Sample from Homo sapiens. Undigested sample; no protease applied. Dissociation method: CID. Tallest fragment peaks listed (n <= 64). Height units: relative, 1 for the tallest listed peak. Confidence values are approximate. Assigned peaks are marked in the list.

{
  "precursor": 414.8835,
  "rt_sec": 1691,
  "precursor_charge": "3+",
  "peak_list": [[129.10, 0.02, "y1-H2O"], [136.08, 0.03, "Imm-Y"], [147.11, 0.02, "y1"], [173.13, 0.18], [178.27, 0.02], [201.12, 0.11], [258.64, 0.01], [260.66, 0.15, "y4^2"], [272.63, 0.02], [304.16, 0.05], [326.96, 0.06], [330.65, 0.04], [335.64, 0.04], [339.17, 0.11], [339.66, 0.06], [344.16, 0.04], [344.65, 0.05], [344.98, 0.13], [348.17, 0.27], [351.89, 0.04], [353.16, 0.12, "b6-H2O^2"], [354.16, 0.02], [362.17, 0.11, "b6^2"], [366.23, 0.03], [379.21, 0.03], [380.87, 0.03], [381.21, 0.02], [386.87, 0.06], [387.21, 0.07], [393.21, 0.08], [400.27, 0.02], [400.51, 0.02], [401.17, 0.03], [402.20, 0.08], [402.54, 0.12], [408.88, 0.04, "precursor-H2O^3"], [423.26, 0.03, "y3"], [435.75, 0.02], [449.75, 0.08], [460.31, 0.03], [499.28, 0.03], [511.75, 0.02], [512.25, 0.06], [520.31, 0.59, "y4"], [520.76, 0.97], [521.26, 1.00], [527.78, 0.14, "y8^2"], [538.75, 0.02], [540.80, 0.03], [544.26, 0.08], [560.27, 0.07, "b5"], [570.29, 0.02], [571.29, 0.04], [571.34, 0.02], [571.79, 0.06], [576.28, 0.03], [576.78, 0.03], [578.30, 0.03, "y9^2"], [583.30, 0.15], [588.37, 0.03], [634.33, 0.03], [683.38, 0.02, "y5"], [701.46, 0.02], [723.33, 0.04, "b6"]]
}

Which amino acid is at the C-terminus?
That is lysine (K).

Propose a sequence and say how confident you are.
STKDQYPYLK (prob. 0.99)
Further peaks fit a co-eluting peptide: RSYHLQIVTK [z=3] - 460.31: y4, 544.26: b4, 588.37: y5, 701.46: y6